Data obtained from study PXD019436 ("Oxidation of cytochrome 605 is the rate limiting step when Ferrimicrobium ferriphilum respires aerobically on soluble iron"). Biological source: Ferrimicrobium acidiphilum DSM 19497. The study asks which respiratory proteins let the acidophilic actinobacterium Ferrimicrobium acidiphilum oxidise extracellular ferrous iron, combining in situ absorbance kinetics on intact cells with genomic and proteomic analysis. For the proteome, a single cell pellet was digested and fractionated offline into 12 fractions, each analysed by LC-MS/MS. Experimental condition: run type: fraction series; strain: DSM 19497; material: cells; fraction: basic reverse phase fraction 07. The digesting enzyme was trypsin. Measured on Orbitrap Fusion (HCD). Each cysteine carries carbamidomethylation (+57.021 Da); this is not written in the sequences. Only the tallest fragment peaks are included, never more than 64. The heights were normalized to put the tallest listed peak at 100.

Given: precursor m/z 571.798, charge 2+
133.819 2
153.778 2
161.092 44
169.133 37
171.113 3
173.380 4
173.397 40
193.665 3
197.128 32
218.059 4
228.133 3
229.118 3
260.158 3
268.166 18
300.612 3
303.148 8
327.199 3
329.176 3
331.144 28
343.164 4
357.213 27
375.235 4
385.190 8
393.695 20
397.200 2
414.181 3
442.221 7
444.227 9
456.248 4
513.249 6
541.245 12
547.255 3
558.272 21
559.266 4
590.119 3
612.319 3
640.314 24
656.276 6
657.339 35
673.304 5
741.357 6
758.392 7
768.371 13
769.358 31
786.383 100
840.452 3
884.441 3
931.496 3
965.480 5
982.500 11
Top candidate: CGILNVEPVAA
ID confidence: secure, 99%
Modified residues: only the fixed ones
Formula: C49H83N13O16S
Bonds covered: 8 of 10
Source protein: DUF4232 domain-containing protein (FEAC_03240, A0A0D8FYV9)
Species: Ferrimicrobium acidiphilum
Residues whose order the peaks leave open: C1-G2
Assignments: 161.092: y2; 169.133: internal-PV-CO; 171.113: internal-GI; 197.128: internal-PV; 218.059: b2; 228.133: internal-LN; 229.118: internal-VE; 260.158: y3; 268.166: internal-PVA; 303.148: a3; 331.144: b3; 343.164: internal-NVE; 357.213: y4; 444.227: b4; 456.248: internal-LNVE; 541.245: b5-NH3; 558.272: b5; 640.314: b6-NH3; 657.339: b6; 768.371: b7-H2O; 769.358: b7-NH3; 786.383: b7; 965.480: b9-NH3; 982.500: b9